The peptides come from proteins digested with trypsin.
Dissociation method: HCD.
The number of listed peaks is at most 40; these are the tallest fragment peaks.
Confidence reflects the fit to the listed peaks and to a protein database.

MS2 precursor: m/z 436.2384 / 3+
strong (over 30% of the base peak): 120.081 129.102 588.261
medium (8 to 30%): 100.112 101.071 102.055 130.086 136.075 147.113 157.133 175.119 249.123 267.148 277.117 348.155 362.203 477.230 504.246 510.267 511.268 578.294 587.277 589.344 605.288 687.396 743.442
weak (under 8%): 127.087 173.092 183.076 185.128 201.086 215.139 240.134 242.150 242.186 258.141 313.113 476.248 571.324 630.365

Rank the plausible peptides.
LKFEALQDSQK
Assignment confidence: near certain

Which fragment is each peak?
imm. Q 101.07 | imm. E 102.06 | imm. F 120.08 | y1-18 129.10 | y1-17 130.09 | y1 147.11 | internal-AL-28 157.13 | y3-17(2+) 173.09 | internal-EA-18 183.08 | internal-AL 185.13 | internal-EA 201.09 | internal-LQ 242.15 | b2 242.19 | internal-FE-28 249.12 | y2-17 258.14 | internal-FE 277.12 | internal-FEA 348.16 | y3 362.20 | internal-KFEA 476.25 | y4 477.23 | b5-18 571.32 | y5-18 587.28 | y5-17 588.26 | y5 605.29

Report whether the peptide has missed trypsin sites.
Missed sites: 1, after K2.

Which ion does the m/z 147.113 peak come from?
What appears at m/z 147.113 is y1, namely the last residue (K), charge 1+.

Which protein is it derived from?
Ycf80 (ycf80, R9ZTZ5, Phaeocystis globosa), residues 349 to 359.